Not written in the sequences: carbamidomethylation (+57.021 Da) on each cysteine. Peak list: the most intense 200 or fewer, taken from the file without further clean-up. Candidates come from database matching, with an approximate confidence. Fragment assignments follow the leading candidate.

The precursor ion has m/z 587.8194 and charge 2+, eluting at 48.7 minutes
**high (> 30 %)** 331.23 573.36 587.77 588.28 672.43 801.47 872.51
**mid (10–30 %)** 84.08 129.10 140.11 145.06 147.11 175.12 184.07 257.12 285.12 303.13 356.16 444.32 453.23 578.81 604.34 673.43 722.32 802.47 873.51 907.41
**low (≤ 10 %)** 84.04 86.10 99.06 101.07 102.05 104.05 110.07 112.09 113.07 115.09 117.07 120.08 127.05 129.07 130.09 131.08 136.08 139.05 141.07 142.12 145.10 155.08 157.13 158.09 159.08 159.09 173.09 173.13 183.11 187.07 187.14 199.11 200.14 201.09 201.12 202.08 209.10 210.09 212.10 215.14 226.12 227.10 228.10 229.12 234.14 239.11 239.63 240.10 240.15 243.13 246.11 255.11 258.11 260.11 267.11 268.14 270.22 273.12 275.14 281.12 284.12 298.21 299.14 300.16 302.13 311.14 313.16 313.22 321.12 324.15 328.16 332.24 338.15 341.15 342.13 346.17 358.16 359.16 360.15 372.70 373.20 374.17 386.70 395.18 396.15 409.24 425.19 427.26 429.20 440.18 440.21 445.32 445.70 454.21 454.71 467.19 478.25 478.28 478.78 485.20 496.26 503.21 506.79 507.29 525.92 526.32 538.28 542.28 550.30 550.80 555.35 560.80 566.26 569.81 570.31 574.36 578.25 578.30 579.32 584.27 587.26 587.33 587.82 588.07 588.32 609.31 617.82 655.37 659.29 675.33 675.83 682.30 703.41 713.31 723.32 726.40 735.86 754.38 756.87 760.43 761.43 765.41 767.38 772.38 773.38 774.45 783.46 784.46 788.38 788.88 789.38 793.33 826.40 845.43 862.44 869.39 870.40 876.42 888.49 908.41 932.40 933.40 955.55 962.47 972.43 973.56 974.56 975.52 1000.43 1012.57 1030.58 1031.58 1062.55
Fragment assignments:
y(1) +K	147.11
y(2) +K(prop)	331.23
y(3) +L	444.32
y(4) +E	573.36
y(5) +V	672.43
y(6) +E	801.47
y(7) +A	872.51
y(8) +T	973.56
y(9) +G	1030.58
b(2) +GS	145.06
b(3) +G	202.08
b(4) +T	303.13
b(5) +A	374.17
b(6) +E	503.21
y(1)-18	129.10
y(1)-17	130.09
y(2)-18	313.22
y(4)-18	555.35
y(6)-18	783.46
y(8)-18	955.55
y(8)-18^2	478.28
y(9)-18	1012.57
y(9)-18^2	506.79
y(10)-18^2	550.30
b(2)-18	127.05
b(3)-18	184.07
b(4)-18	285.12
b(5)-18	356.16
b(6)-18	485.20
b(7)-18	584.27
b(8)-18	713.31
b(9)-18	826.40
a(2)	117.07
a(4)	275.14
a(5)	346.17
precursor-18^2	578.81
precursor^2	587.82
internal GT-28	131.08
internal GT-18	141.07
internal TA-28	145.10
internal TA-18	155.08
internal GT	159.08
internal TA	173.09
internal AE	201.09
internal EV-28	201.12
internal EL-28	215.14
internal SGT-18	228.10
internal EV	229.12
internal EL	243.13
internal SGT	246.11
internal LK(prop)-28	270.22
internal TAE-18	284.12
internal LK(prop)	298.21
internal AEV	300.16
internal TAE	302.13
internal EVE	358.16
internal GTAE	359.16
internal ELK(prop)-18	409.24
internal ELK(prop)	427.26
internal AEVE	429.20
internal VELK(prop)	526.32
immonium E-18	84.04
immonium K-17	84.08
immonium L/I	86.10
immonium E	102.05
y(2) isotope	332.24
y(3) isotope	445.32
y(8)-18^2 isotope	478.78
y(9)-18^2 isotope	507.29
y(10)-18^2 isotope	550.80
y(4) isotope	574.36
precursor-18^2 isotope	579.32
y(5) isotope	673.43
y(6)-18 isotope	784.46
y(6) isotope	802.47
y(7) isotope	873.51
y(8) isotope	974.56
y(9) isotope	1031.58
Match: GSGTAEVELK(prop)K, probability 0.90
Mass error: +0.1 ppm | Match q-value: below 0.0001 | From protein: Pyruvate kinase PKM (PKM, P14618) | Protein positions: 126-136 | Observed mass: 1173.624 Da

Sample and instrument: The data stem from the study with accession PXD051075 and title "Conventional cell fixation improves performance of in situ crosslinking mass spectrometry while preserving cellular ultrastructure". The study covers Escherichia coli and Homo sapiens. Sample details: strain: A549; material: cells; treatment: no fixation; dose: 1 mM labeling reagent; time: 30 min labeling; medium: Ham's F-12K with 10% FBS. Enzymatic digestion was performed using trypsin. Spectra from Orbitrap Eclipse, fragmentation method HCD.